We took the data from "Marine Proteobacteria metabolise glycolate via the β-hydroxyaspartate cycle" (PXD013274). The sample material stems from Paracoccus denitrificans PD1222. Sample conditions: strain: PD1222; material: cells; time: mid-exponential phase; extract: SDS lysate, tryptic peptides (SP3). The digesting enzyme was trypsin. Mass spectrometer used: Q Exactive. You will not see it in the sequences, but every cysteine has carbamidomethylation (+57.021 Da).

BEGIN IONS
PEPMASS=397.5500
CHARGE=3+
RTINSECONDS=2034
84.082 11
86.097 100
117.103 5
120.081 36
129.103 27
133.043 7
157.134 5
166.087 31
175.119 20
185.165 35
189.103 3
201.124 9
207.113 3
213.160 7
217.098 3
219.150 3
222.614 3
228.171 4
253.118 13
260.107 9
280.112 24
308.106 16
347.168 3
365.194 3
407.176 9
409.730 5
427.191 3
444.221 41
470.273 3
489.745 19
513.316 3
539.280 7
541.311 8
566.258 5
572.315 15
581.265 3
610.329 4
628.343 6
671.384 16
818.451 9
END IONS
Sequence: IVCFVKPGDR (0.99)
PTMs: only the fixed ones
Precursor mass error: +0.3 ppm
Intensity explained: 75%
Bonds covered: 8 of 9
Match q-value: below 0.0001
Protein: Phosphatidylserine decarboxylase proenzyme (psd, A1BB59)
Location: 165-174
Protein's organism: Paracoccus denitrificans
Precursor neutral mass: 1189.628 Da
Assignments:
84.082: Imm-K-NH3
86.097: Imm-L/I
120.081: Imm-F
133.043: Imm-C(cam)
175.119: y1
185.165: a2
213.160: b2
222.614: y4^2+
228.171: int. VK
260.107: int. VC
280.112: int. CF-CO
308.106: int. CF
347.168: y3
407.176: int. VCF
409.730: y7^2+
427.191: y4-NH3
444.221: y4
489.745: y8^2+
539.280: y9^2+
572.315: y5
671.384: y6
818.451: y7